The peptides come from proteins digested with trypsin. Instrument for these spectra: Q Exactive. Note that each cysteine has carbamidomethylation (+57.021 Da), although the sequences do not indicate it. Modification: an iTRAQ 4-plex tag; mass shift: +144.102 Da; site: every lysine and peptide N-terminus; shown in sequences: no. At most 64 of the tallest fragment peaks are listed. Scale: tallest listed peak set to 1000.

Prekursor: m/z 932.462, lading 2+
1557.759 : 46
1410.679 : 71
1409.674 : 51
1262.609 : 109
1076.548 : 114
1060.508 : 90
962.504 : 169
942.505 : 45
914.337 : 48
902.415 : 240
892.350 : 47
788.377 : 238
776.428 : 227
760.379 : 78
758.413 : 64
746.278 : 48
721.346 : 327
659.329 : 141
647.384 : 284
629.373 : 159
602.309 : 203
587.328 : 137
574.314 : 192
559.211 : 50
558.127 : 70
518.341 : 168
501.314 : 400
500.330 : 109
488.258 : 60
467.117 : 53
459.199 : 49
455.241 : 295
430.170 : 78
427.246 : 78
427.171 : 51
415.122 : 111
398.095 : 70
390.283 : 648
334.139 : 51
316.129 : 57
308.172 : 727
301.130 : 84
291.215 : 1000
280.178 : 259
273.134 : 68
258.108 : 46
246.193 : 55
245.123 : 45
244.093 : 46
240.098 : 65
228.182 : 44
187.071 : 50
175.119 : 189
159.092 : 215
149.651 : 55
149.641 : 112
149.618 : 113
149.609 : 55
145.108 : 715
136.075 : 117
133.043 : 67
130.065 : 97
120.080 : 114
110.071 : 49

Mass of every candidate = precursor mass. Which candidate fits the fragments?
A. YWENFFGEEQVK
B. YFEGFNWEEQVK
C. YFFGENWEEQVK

Answer: C, YFFGENWEEQVK. The counts of b and y ions that match are 6 for A, 12 for B and 15 for C.

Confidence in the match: 0.99
Annotation: 291.215: y1 | 308.172: b1 | 145.108: whole tag | 390.283: y2 | 501.314: y3-NH3 | 455.241: b2 | 647.384: y4 | 280.178: a1 | 902.415: b6 | 788.377: b5 | 776.428: y5 | 159.092: imm(W) | 602.309: b3 | 574.314: a3 | 962.504: y6 | 518.341: y3 | 629.373: y4-H2O | 659.329: b4 | 136.075: imm(Y) | 1076.548: y7 | 120.080: imm(F) | 500.330: y3-H2O | 1262.609: y9 | 301.130: int. NW | 760.379: a5 | 427.246: a2 | 430.170: int. ENW | 1410.679: y10 iso1 | 273.134: int. NW-CO | 240.098: int. EQ-H2O | 758.413: y5-H2O | 316.129: int. WE | 1409.674: y10 | 334.139: int. FGE | 187.071: int. GE | 559.211: int. ENWE | 244.093: int. EN | 258.108: int. EQ